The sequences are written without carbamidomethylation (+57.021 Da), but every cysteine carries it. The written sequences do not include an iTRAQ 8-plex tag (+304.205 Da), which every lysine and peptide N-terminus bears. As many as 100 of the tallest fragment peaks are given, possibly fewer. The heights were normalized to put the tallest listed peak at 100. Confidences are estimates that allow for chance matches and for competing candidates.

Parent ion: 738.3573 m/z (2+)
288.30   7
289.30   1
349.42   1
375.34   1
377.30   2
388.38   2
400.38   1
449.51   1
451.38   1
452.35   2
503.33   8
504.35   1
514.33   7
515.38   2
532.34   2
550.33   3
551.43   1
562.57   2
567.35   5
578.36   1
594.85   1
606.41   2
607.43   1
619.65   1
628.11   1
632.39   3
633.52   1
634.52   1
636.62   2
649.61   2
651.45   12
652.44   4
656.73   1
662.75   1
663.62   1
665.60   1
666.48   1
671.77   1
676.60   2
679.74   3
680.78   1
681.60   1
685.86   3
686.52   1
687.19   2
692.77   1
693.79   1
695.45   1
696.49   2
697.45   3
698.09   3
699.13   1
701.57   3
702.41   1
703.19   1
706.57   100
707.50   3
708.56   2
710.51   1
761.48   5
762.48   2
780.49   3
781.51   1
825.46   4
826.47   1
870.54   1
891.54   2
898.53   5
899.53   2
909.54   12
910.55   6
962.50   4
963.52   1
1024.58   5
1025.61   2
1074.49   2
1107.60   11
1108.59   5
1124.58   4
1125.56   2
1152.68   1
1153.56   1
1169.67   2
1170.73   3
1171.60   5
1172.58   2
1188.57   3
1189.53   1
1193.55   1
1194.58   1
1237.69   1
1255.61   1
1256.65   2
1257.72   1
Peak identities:
ion	m/z
y2+ +LR	288.30
y4+ +PE	514.33
y5+ +H	651.45
y6+ +E	780.49
y7+ +E	909.54
y8+ +D	1024.58
b2+ +M[Oxidation]D	567.35
b3+ +E	696.49
b4+ +E	825.46
b5+ +H	962.50
b7+ +PE	1188.57
b2-NH3+	550.33
b7-H2O+	1170.73
b7-NH3+	1171.60
y4+ M+1	515.38
b2-NH3+ M+1	551.43
y5+ M+1	652.44
y6+ M+1	781.51
b4+ M+1	826.47
y7+ M+1	910.55
b5+ M+1	963.52
y8+ M+1	1025.61
b7-NH3+ M+1	1172.58
b7+ M+1	1189.53
Possible sequences:
- M[Oxidation]DEEHPELR [99%]
PTMs: oxidation on M1 | Molecular formula: C54[13C]7H98N17[15N]O22S | Error: -1.9 ppm | Bonds covered: 6 of 8 | Precursor neutral mass: 1474.700 Da

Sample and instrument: The sample is from Rattus rattus. The sample: material: INS-1E insulinoma cells; strain: INS-1E. The proteins were cleaved with trypsin. The measurements used LTQ Orbitrap Velos as the mass spectrometer and CID for fragmentation. Expect fragment mass errors of up to 0.5 m/z.